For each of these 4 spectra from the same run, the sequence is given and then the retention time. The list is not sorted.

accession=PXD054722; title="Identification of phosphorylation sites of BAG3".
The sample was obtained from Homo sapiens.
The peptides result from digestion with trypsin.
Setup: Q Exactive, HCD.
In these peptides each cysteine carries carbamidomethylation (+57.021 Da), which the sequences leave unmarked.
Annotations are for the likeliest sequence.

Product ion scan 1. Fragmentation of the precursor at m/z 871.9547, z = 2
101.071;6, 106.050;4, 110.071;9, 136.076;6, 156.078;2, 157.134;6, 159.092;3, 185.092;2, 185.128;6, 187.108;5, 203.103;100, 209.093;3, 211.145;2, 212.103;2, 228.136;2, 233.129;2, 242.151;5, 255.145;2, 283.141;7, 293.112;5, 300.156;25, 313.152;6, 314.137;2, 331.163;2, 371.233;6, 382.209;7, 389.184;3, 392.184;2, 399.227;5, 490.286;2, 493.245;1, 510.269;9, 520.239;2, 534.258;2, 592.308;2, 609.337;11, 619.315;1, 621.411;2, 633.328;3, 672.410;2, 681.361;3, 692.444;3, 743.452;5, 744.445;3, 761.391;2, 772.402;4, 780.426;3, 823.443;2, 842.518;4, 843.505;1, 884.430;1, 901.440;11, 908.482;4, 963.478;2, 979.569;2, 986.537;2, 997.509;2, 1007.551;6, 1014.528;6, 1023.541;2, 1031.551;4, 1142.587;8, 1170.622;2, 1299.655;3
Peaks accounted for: [(106.050, "y1"), (203.103, "y2"), (331.163, "y3"), (963.478, "y8"), (185.128, "b2"), (300.156, "b3"), (399.227, "b4"), (681.361, "b7"), (780.426, "b8"), (908.482, "b9"), (1007.551, "b10"), (1170.622, "b11"), (1299.655, "b12"), (185.092, "y2-H2O"), (313.152, "y3-H2O"), (314.137, "y3-NH3"), (157.134, "a2"), (228.136, "QV internal"), (242.151, "LQ internal"), (283.141, "PGQ internal"), (293.112, "YE internal"), (382.209, "VPGQ internal"), (392.184, "VYE internal"), (510.269, "PGQVQ internal"), (520.239, "QVYE internal"), (534.258, "YELQ internal"), (609.337, "PGQVQV internal"), (101.071, "Q immonium"), (136.076, "Y immonium")]
Call: AIDVPGQVQVYELQPS
Confidence in the match: 99%
tR = 24.9 min

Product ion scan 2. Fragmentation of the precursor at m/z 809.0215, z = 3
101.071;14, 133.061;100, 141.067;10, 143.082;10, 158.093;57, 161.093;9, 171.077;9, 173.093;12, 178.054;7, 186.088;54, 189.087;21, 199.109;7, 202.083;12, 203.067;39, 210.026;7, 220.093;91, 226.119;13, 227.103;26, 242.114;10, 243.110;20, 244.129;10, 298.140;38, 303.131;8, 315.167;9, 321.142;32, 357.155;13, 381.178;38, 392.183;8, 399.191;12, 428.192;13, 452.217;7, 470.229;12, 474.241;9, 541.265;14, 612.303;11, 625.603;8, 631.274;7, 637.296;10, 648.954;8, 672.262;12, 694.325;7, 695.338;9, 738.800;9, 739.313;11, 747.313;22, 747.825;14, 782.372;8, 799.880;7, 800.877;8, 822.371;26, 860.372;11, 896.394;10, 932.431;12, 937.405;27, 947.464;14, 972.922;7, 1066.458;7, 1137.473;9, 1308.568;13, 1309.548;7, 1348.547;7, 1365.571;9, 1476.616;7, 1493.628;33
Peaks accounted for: [(133.061, "y1"), (220.093, "y2"), (321.142, "y3"), (392.183, "y4"), (932.431, "y10"), (186.088, "b2"), (243.110, "b3"), (357.155, "b4"), (428.192, "b5"), (672.262, "b7"), (1365.571, "b13"), (1493.628, "b14"), (747.313, "b14 2+"), (860.372, "b16 2+"), (202.083, "y2-H2O"), (203.067, "y2-NH3"), (303.131, "y3-H2O"), (1348.547, "b13-NH3"), (1476.616, "b14-NH3"), (738.800, "b14-NH3 2+"), (937.405, "b18-H2O 2+"), (972.922, "b19-H2O 2+"), (158.093, "a2"), (143.082, "AA internal"), (161.093, "TS-CO internal"), (171.077, "TS-H2O internal"), (173.093, "AT internal"), (189.087, "TS internal"), (199.109, "PE-CO internal"), (226.119, "QP internal"), (227.103, "PE internal"), (244.129, "ATA internal"), (298.140, "PEA internal"), (315.167, "ATAA internal"), (399.191, "PEAT internal"), (470.229, "PEATA internal"), (541.265, "PEATAA internal"), (101.071, "Q immonium")]
Call: NAGNAEDPHTETQQPEATAAATSN
Confidence in the match: 99%
tR = 11.5 min

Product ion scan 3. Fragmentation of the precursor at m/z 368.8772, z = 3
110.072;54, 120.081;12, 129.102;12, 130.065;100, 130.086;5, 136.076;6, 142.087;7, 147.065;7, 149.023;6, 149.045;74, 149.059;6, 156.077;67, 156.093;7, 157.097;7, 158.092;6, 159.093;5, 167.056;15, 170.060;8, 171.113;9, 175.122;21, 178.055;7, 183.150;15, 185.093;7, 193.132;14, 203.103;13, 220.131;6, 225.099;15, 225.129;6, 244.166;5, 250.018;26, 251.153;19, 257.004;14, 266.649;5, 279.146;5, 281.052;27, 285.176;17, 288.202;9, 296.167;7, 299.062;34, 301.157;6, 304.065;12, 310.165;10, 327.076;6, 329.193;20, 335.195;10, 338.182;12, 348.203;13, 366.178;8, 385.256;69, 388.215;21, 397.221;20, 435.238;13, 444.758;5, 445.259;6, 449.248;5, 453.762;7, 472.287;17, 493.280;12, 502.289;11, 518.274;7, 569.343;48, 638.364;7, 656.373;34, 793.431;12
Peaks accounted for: [(175.122, "y1"), (288.202, "y2"), (385.256, "y3"), (193.132, "y3 2+"), (472.287, "y4"), (569.343, "y5"), (285.176, "y5 2+"), (656.373, "y6"), (793.431, "y7"), (397.221, "y7 2+"), (453.762, "y8 2+"), (502.289, "y9 2+"), (335.195, "y9 3+"), (449.248, "b4"), (225.129, "b4 2+"), (158.092, "y1-NH3"), (638.364, "y6-H2O"), (388.215, "y7-H2O 2+"), (444.758, "y8-H2O 2+"), (493.280, "y9-H2O 2+"), (518.274, "b5-H2O"), (171.113, "a2"), (338.182, "LHS internal"), (348.203, "PLH internal"), (435.238, "PLHS internal"), (110.072, "H immonium")]
Call: TPLHSPSPIR
Confidence in the match: 99%
tR = 13.4 min

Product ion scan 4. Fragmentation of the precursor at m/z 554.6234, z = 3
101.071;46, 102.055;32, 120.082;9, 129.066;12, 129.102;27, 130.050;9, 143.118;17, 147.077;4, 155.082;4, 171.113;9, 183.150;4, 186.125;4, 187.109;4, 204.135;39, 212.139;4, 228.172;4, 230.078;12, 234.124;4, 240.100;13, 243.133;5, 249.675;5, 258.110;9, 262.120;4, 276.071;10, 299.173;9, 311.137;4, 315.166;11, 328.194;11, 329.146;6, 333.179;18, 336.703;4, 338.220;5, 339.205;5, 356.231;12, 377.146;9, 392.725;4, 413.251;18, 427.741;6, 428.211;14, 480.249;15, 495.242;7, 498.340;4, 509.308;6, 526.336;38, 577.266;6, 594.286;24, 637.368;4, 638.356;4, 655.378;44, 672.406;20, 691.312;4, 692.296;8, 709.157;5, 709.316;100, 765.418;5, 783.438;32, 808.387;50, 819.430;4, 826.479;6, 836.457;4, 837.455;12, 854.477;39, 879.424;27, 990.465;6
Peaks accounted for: [(204.135, "y2"), (333.179, "y3"), (480.249, "y4"), (594.286, "y5"), (709.316, "y6"), (808.387, "y7"), (879.424, "y8"), (228.172, "b2"), (356.231, "b3"), (413.251, "b4"), (526.336, "b5"), (655.378, "b6"), (328.194, "b6 2+"), (783.438, "b7"), (854.477, "b8"), (427.741, "b8 2+"), (129.102, "y1-H2O"), (186.125, "y2-H2O"), (187.109, "y2-NH3"), (315.166, "y3-H2O"), (577.266, "y5-NH3"), (691.312, "y6-H2O"), (692.296, "y6-NH3"), (990.465, "y9-NH3"), (495.242, "y9-H2O 2+"), (338.220, "b3-H2O"), (339.205, "b3-NH3"), (509.308, "b5-NH3"), (637.368, "b6-H2O"), (638.356, "b6-NH3"), (836.457, "b8-H2O"), (837.455, "b8-NH3"), (498.340, "a5"), (826.479, "a8"), (143.118, "GL-CO internal"), (171.113, "GL internal"), (230.078, "DN internal"), (234.124, "NF-CO internal"), (240.100, "EQ-H2O internal"), (243.133, "LE internal"), (258.110, "EQ internal"), (262.120, "NF internal"), (299.173, "QGL internal"), (311.137, "EQA-H2O internal"), (329.146, "EQA internal"), (377.146, "DNF internal"), (101.071, "Q immonium"), (102.055, "E immonium"), (120.082, "F immonium")]
Call: KVQGLEQAVDNFEGK
Confidence in the match: 99%
tR = 19.3 min